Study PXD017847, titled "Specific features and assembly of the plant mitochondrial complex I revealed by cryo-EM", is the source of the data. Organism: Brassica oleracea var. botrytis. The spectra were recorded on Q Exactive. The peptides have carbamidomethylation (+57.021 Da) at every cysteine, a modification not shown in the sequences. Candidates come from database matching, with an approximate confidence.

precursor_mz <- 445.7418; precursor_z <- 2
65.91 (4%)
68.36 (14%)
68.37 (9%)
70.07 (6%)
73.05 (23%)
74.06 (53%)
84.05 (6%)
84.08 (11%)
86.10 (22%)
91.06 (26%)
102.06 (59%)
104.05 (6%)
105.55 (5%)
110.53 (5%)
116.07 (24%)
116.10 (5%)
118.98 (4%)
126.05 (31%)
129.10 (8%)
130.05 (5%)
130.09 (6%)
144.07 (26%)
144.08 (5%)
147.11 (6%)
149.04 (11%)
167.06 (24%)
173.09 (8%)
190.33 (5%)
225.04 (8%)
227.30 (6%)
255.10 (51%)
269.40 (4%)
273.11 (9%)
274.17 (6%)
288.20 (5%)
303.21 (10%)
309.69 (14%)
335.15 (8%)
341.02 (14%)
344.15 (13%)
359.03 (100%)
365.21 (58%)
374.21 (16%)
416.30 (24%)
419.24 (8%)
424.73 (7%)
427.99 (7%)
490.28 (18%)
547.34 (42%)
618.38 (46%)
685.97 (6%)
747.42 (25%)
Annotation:
147.11,y1 +K
303.21,y2 +R
416.30,y3 +I
547.34,y4 +M
274.17,y4^2
618.38,y5 +A
309.69,y5^2
747.42,y6 +E
374.21,y6^2
144.07,b1 +(ac)-T
273.11,b2 +E
344.15,b3 +A
129.10,y1-H2O
130.09,y1-NH3
365.21,y6-H2O^2
255.10,b2-H2O
116.07,a1
74.06,imm(T)
84.05,imm(E-H2O)
84.08,imm(K-NH3)
86.10,imm(L/I)
102.06,imm(E)
104.05,imm(M)
ID: (ac)-TEAMIRK
Chance of being right: 0.99
Modified residues: acetylation on the N-terminus
Bonds covered: 6 of 6